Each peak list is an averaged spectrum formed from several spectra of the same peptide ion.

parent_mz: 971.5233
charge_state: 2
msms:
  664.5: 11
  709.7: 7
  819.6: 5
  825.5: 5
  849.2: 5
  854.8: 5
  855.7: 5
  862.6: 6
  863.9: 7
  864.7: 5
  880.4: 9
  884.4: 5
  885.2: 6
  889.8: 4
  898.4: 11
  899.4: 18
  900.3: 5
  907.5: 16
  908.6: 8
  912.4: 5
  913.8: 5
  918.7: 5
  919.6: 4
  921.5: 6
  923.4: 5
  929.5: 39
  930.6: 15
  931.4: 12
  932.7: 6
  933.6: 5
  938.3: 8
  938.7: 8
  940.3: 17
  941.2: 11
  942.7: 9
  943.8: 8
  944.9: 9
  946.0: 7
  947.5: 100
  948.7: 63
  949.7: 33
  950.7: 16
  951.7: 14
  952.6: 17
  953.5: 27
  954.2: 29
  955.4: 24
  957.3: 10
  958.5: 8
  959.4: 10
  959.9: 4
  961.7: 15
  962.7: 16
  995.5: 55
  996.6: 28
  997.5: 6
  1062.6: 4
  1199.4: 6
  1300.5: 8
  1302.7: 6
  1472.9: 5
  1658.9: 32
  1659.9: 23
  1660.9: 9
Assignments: [(862.6, "b(8)-H2O+"), (863.9, "y(16)++"), (880.4, "b(8)+"), (947.5, "y(9)+"), (962.7, "precursor-H2O++"), (995.5, "b(9)+"), (996.6, "b(9)+ isotope"), (1062.6, "y(10)+"), (1300.5, "y(12)+"), (1302.7, "b(12)+"), (1472.9, "b(14)+"), (1658.9, "b(16)+"), (1659.9, "b(16)+ isotope")]
Peptide candidates:
  SQLSLLTHDPPLAVADHK (confidence 0.99)
Modified residues: none
Theoretical neutral mass: 1941.0320 Da
Explained intensity: 33%
Backbone bonds with an ion: 7 of 17
Protein: Bile salt export pump (Abcb11, O70127)
Residues: 703-720

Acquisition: Species sampled: Rattus norvegicus. Fragmentation was done with CID. Fragment masses are of low resolution, good to about 0.5 m/z.